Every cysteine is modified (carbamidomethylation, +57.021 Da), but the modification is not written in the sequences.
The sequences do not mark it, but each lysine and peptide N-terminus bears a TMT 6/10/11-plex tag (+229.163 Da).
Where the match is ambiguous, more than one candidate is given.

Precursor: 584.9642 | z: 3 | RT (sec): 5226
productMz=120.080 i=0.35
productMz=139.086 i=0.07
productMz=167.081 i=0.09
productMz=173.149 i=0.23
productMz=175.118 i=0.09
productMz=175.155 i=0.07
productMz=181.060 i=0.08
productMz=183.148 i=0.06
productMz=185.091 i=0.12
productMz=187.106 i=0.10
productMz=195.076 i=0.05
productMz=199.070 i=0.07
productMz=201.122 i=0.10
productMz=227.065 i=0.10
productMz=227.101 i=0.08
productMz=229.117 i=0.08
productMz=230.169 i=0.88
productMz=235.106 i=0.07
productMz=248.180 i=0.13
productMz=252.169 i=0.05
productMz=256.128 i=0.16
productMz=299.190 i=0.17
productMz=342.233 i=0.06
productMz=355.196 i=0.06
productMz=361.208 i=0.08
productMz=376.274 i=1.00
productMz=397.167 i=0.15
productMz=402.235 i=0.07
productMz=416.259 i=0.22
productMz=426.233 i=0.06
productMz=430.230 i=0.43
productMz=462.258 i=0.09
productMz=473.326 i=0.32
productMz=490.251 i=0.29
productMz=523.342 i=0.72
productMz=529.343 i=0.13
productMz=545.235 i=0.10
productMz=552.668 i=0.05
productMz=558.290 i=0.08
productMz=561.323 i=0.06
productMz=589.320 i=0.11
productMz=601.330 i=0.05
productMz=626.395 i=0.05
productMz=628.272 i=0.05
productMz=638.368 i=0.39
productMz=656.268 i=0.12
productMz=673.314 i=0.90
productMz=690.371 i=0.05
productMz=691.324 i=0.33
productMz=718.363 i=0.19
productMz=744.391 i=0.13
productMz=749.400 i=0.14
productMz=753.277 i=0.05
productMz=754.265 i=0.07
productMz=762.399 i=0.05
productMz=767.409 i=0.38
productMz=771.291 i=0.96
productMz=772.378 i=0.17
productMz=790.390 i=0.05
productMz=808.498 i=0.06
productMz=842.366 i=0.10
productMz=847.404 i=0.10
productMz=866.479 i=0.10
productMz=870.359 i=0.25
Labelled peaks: y1 +R at 175.118, y4 +ALG at 416.259, y5 +L at 529.343, y6 +P at 626.395, b1 +M at 361.208, b2 +E at 490.251, b3 +V at 589.320, b4 +E at 718.363, b5 +E at 847.404, y8-H3PO4 at 808.498, a2 at 462.258, a3 at 561.323, a4 at 690.371, whole tag at 230.169
Top hit: MEVEELS[Phospho]PLALGR
Match confidence: 0.90
Runners-up: none in contention
Chemical formula: C70[13C]4H127N17[15N]O26PS
Precursor mass error: -1.4 ppm
Bond coverage: 9 of 12
Taxon: Homo sapiens
Observed mass: 1751.871 Da
Order taken from the database: L6-S7, A10-G12

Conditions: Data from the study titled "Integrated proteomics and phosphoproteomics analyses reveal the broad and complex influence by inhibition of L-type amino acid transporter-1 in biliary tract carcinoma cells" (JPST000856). Sample source (organism): Homo sapiens. Experimental condition: strain: HuCCT1; material: biliary tract cancer cells; extract: IMAC phosphopeptide enrichment. Peptides were generated by digestion with trypsin. Source instrument: Q Exactive.